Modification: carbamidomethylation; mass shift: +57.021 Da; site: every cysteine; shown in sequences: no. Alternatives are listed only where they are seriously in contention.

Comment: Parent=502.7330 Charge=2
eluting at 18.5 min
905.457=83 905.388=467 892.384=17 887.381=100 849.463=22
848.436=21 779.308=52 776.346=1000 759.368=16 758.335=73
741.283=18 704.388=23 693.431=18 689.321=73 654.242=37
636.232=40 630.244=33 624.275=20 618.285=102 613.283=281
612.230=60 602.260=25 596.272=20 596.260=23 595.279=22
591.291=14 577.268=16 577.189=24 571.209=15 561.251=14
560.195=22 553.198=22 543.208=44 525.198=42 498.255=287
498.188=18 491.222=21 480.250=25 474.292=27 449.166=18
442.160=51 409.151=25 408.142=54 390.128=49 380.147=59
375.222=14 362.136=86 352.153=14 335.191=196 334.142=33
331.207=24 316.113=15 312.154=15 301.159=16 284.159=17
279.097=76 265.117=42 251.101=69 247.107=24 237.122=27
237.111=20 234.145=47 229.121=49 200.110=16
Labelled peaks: y2 = 234.145 | y3 = 335.191 | y4 = 498.255 | y5 = 613.283 | y6 = 776.346 | y7 = 905.388 | b2 = 229.121 | y4-18 = 480.250 | y5-17 = 596.260 | y6-18 = 758.335 | y7-18 = 887.381 | internal-YT-28 = 237.122 | internal-YT-18 = 247.107 | internal-YD-28 = 251.101 | internal-YT = 265.117 | internal-YD = 279.097 | internal-YTS-18 = 334.142 | internal-YTS = 352.153 | internal-DYT-18 = 362.136 | internal-DYT = 380.147 | internal-EYD-18 = 390.128 | internal-EYD = 408.142 | internal-YDY = 442.160 | internal-YDYT = 543.208
Putative peptide: VEYDYTSK 99%
Backbone bonds with an ion: 6 of 7; Protein's organism: Caulobacter vibrioides; Observed mass: 1003.451 Da; Order not fixed by the main ion series: S7-K8
Further peaks fit a co-eluting peptide: VGGSTEVEVK, charge 2, m/z 502.77; its peaks: y3 = 375.222 | y4 = 474.292 | y6 = 704.388 | y8 = 848.436 | y9 = 905.457

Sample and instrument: The specimen is from Caulobacter vibrioides NA1000. Sample details: strain: NA1000; material: whole cells. Proteins were proteolysed with trypsin. Tandem mass spectra were obtained on timsTOF Pro.